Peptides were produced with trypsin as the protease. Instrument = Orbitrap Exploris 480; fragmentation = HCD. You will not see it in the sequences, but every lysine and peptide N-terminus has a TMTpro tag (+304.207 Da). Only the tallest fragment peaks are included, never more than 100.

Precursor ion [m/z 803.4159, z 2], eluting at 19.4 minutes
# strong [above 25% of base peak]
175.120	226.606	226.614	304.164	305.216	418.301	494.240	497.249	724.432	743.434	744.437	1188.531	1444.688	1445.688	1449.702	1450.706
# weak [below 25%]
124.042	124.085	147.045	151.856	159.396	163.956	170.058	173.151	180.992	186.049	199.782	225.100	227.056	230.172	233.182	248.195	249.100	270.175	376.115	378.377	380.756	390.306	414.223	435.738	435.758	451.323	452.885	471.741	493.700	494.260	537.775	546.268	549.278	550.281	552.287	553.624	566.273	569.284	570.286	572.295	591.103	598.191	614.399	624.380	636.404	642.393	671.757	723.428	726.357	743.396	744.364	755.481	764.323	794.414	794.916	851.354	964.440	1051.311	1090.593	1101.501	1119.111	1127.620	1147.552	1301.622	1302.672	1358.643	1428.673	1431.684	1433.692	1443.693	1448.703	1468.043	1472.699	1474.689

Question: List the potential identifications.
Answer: ISHLSGSGSGDER
Est. probability: 99%

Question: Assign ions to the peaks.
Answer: y1 at 175.12, y2 at 304.16, whole tag at 305.22, a1 at 390.31, b1 at 418.30, a3 at 614.40, b3-H2O at 624.38, b3 at 642.39, b4 at 755.48, y8 at 764.32, p-H2O 2+ at 794.41, p-H2O 2+ isotope at 794.92, y9 at 851.35, y10 at 964.44, y11 at 1101.50, y12 at 1188.53, b11 at 1302.67

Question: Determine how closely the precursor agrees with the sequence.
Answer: Calculated m/z: 803.4112; error: +5.8 ppm.

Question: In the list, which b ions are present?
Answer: b1, b3, b4 and b11.

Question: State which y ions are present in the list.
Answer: y1, y2, y8, y9, y10, y11 and y12.